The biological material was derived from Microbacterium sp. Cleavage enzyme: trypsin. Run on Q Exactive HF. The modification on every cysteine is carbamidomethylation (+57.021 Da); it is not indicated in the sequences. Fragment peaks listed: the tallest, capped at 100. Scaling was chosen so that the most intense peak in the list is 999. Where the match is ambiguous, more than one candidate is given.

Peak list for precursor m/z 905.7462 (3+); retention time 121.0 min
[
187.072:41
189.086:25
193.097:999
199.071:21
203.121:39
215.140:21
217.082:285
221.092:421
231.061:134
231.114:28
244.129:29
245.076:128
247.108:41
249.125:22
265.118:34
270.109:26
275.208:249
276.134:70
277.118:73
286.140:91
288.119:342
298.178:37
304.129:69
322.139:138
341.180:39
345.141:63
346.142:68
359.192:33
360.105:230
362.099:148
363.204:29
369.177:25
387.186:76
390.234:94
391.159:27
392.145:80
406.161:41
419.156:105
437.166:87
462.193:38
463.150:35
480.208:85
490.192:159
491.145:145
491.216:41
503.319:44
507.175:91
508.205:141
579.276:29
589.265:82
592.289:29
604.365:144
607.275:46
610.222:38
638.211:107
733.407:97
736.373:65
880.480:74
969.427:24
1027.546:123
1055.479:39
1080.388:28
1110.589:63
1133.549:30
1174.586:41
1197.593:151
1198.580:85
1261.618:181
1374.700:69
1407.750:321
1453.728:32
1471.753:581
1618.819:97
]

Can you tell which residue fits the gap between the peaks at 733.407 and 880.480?
Peak-to-peak difference 147.073; matches phenylalanine (F), residue mass 147.068.

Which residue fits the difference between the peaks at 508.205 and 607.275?
Observed difference: 99.070. Matching residue: valine (V). Residue mass: 99.068.

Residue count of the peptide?
23 amino acid residues.

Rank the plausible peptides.
GYTDAVMDDEFPLSM(ox)FFETLDKK
Match probability: 99%

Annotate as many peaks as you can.
y2 +KK 275.208
y3 +D 390.234
y4 +L 503.319
y5 +T 604.365
y6 +E 733.407
y7 +F 880.480
y8 +F 1027.546
y9 +M(ox) 1174.586
y10 +S 1261.618
y11 +L 1374.700
y12 +P 1471.753
y12++ 736.373
y13 +F 1618.819
b2 +GY 221.092
b3 +T 322.139
b4 +D 437.166
b5 +A 508.205
b6 +V 607.275
y9-CH4SO 1110.589
y9-NH3++ 579.276
y12-CH4SO 1407.750
y12-H2O 1453.728
b3-H2O 304.129
b4-H2O 419.156
b5-H2O 490.192
b6-H2O 589.265
a2 193.097
a5 480.208
internal DA 187.072
internal TD-CO 189.086
internal TD-H2O 199.071
internal VM-CO 203.121
internal TL 215.140
internal TD 217.082
internal DD 231.061
internal VM 231.114
internal DK 244.129
internal DE 245.076
internal YT-H2O 247.108
internal EF-CO 249.125
internal YT 265.118
internal TDA-H2O 270.109
internal EF 277.118
internal DAV 286.140
internal TDA 288.119
internal PLS 298.178
internal VMD 346.142
internal DDE 360.105
internal MDD 362.099
internal TDAV 387.186
internal DEF 392.145
internal MDDE 491.145
internal DDEF 507.175

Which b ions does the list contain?
b2, b3, b4, b5 and b6.

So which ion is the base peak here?
You are looking at a2 at m/z 193.097, which corresponds to the first 2 residues (GY), charge 1+, minus CO.